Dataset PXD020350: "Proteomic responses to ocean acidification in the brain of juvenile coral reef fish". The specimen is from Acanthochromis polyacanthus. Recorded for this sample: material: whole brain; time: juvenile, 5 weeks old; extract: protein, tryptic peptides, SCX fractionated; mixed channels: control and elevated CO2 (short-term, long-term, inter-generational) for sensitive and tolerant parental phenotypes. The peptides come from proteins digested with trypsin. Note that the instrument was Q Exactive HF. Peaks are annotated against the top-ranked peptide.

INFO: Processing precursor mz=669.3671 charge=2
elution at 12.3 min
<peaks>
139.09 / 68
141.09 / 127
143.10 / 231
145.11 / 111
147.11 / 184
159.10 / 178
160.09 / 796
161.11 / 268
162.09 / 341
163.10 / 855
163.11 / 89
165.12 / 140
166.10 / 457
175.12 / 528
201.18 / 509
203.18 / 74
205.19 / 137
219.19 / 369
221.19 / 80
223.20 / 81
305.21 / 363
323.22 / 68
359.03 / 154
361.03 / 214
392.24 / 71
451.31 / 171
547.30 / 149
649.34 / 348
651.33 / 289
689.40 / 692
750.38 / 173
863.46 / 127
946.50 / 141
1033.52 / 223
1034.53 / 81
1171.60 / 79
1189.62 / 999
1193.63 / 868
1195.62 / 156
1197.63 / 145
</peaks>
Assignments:
| m/z | ion |
|---|---|
| 175.12 | y1 |
| 305.21 | whole tag |
| 392.24 | b1 |
| 649.34 | b4 |
| 689.40 | y6 |
| 750.38 | b5 |
| 863.46 | b6 |
| 946.50 | y9 |
Ranking: {"[+304.2054]-SAADTITQAR": "confident, 99%"}
Molecular formula: C48[13C]7H96N17[15N]O20
Monoisotopic mass: 1336.7253 Da
Precursor mass error: -4.3 ppm
Intensity explained: 22%
Bond coverage: 5 of 9
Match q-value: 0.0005
Neutral mass: 1336.720 Da